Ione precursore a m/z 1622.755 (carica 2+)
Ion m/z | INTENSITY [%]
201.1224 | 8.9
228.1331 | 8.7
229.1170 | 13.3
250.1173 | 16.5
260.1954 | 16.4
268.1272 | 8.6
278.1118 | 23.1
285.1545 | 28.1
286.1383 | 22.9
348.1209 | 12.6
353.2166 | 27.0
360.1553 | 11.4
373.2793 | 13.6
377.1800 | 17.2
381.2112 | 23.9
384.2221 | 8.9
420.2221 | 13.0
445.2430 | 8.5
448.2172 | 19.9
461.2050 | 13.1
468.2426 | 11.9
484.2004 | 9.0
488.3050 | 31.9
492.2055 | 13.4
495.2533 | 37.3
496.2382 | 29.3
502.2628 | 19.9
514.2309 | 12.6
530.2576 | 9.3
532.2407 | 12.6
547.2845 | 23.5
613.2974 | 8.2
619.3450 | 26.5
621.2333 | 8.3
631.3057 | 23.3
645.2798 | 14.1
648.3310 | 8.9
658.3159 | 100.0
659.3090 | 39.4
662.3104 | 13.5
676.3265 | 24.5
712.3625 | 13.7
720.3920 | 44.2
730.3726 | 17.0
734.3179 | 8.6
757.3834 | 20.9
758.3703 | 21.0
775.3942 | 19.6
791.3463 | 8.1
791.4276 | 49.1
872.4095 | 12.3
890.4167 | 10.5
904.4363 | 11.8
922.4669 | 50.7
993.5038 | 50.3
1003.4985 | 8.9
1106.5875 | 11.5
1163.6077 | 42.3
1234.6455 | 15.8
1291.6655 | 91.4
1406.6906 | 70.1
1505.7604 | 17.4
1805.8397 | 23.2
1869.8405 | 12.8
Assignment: EVGLNYVDLDGTVGC(cam)M(ox)VN(deam)GAGLAMATMDLIK (confident, 99%)
Monoisotopic mass: 3243.5172 Da; Share of listed intensity explained: 78%; Protein: Succinate--CoA ligase [ADP-forming] subunit beta (sucC, A5FHX8); Species: Flavobacterium johnsoniae; Residues whose order the peaks leave open: E1-V2, L4-Y6, D10-V13, G14-M16, I30-K31
Peak identities: 260.1954 (y2) | 373.2793 (y3) | 488.3050 (y4) | 619.3450 (y5) | 720.3920 (y6) | 791.4276 (y7) | 922.4669 (y8) | 993.5038 (y9) | 1106.5875 (y10) | 1163.6077 (y11) | 1234.6455 (y12) | 1291.6655 (y13) | 1406.6906 (y14) | 1505.7604 (y15) | 1869.8405 (y18) | 229.1170 (b2) | 286.1383 (b3) | 676.3265 (b6) | 775.3942 (b7) | 890.4167 (b8) | 1003.4985 (b9) | 1805.8397 (y18-CH4SO) | 268.1272 (b3-H2O) | 381.2112 (b4-H2O) | 495.2533 (b5-H2O) | 496.2382 (b5-NH3) | 658.3159 (b6-H2O) | 757.3834 (b7-H2O) | 758.3703 (b7-NH3) | 872.4095 (b8-H2O) | 201.1224 (a2) | 648.3310 (a6) | 228.1331 (internal LN) | 250.1173 (internal NY-CO) | 278.1118 (internal NY) | 285.1545 (internal GLN) | 348.1209 (internal TMD) | 360.1553 (internal MDL) | 377.1800 (internal NYV) | 384.2221 (internal VGLN) | 448.2172 (internal GLNY) | 461.2050 (internal TMDL) | 492.2055 (internal NYVD)

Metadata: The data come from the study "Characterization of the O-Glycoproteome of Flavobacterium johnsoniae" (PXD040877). Species: Flavobacterium johnsoniae UW101. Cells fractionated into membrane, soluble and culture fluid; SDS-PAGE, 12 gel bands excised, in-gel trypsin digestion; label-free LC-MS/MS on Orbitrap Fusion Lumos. Sample conditions: strain: UW101; material: soluble fraction; extract: SDS-PAGE gel bands, trypsin digest. The digest was prepared with trypsin. Analysis was carried out on Orbitrap Fusion Lumos.